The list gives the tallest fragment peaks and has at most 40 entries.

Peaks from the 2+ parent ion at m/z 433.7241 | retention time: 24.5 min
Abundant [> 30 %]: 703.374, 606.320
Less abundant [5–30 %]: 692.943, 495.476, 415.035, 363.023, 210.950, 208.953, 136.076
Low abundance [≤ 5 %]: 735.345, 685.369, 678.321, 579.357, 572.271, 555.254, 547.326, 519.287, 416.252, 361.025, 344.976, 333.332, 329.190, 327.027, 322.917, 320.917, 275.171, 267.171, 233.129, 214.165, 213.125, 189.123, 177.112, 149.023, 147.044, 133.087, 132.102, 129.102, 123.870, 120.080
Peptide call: YPSRSSGL
Conf.: 99%
Other candidates: none
PTMs: none | Precursor error: +4.9 ppm | Share of listed intensity explained: 66% | Bonds covered: 5 of 7 | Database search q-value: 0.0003
Marked peaks: y1 132.102 | immonium Y 136.076 | y2 189.123 | a2 233.129 | y5 519.287 | y6 606.320 | b6 678.321 | y7-H2O 685.369 | y7 703.374 | b7 735.345

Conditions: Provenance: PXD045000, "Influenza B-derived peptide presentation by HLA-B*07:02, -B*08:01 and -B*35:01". This sample is of Homo sapiens origin. Recorded for this sample: strain: C1R.B*35:01; material: B-lymphoblastoid cells; genotype: transfected with HLA-B*35:01; treatment: uninfected; extract: HLA class I peptides immunopurified with W6/32 antibody; fraction: pool 8. Which protease was used? None; the peptides were measured undigested. Spectra from Q Exactive.